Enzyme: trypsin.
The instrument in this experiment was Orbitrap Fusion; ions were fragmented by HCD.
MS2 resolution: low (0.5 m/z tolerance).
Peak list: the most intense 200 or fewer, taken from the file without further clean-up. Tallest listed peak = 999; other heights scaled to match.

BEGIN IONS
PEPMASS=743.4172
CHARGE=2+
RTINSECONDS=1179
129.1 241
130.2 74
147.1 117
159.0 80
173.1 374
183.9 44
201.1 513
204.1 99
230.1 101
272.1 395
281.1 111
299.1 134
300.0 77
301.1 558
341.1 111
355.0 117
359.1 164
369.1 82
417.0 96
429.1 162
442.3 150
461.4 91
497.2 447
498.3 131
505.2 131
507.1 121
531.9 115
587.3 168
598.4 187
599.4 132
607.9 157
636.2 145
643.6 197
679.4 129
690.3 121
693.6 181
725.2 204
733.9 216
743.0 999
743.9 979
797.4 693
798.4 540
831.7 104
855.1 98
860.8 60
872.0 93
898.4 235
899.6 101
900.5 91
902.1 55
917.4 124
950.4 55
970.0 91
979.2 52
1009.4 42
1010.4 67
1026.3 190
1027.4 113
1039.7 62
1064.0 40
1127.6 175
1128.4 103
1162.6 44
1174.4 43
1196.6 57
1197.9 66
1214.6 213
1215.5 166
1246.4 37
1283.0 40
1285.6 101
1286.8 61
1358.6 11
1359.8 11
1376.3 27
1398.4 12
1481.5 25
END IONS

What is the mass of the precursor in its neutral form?
It comes to 1484.820 Da, via (m/z − 1.00728) × 2.

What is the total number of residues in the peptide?
Residue count: 15.

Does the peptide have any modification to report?
Modifications to report: none.

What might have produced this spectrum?
SLASTQTPLSAKPGK
Assignment confidence: 99%

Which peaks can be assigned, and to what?
147.1 -> y1 | 204.1 -> y2 | 301.1 -> y3 | 429.1 -> y4 | 587.3 -> y6 | 797.4 -> y8 | 898.4 -> y9 | 1127.6 -> y11 | 1214.6 -> y12 | 607.9 -> y12 2+ | 1285.6 -> y13 | 201.1 -> b2 | 272.1 -> b3 | 359.1 -> b4 | 129.1 -> y1-H2O | 1009.4 -> y10-NH3 | 1196.6 -> y12-H2O | 341.1 -> b4-H2O | 442.3 -> b5-H2O | 173.1 -> a2 | 733.9 -> parent-H2O 2+ | 899.6 -> y9 13C | 1128.4 -> y11 13C | 1215.5 -> y12 13C | 1286.8 -> y13 13C

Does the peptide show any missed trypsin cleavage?
Count: 0.

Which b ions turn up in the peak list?
b2, b3 and b4.

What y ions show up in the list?
y1, y2, y3, y4, y6, y8, y9, y11, y12 and y13.

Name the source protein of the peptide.
Treacher Collins-Franceschetti syndrome 1 S homeolog isoform X1 (tcof1.S, A0A8J0UYA2), residues 524 to 538 (not unique: other genes encoding it, 1).